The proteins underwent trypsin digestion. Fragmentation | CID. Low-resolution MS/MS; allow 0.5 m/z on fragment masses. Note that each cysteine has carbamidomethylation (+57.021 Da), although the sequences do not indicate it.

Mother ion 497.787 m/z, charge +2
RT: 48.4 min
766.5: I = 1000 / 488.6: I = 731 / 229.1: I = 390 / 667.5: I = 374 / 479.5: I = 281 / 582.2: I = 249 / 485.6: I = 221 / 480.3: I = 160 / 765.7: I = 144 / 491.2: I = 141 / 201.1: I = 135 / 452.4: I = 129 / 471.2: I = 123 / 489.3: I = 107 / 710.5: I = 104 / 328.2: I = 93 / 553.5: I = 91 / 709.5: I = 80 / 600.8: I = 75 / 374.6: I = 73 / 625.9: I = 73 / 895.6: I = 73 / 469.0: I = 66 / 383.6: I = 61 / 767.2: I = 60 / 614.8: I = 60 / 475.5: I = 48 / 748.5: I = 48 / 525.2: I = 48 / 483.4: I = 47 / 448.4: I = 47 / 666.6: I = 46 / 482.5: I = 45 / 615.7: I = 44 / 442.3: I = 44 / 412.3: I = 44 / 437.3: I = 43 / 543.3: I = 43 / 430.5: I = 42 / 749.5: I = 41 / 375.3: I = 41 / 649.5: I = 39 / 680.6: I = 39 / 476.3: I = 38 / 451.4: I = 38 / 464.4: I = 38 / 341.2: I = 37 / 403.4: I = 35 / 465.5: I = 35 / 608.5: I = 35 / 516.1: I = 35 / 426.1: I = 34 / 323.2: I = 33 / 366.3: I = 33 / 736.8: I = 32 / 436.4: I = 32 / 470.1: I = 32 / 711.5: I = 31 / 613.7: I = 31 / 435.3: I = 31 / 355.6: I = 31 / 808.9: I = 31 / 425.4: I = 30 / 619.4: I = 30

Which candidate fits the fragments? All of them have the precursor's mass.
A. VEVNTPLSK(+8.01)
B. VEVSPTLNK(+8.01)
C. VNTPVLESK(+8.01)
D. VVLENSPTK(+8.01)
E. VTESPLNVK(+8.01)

VEVNTPLSK(+8.01), candidate A.

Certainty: 0.99
Annotated peaks:
201.1,a2
229.1,b2
328.2,b3
425.4,b4-NH3
442.3,b4
452.4,y4
488.6,prec-H2O++
543.3,b5
553.5,y5
649.5,y6-H2O
667.5,y6
748.5,y7-H2O
766.5,y7
895.6,y8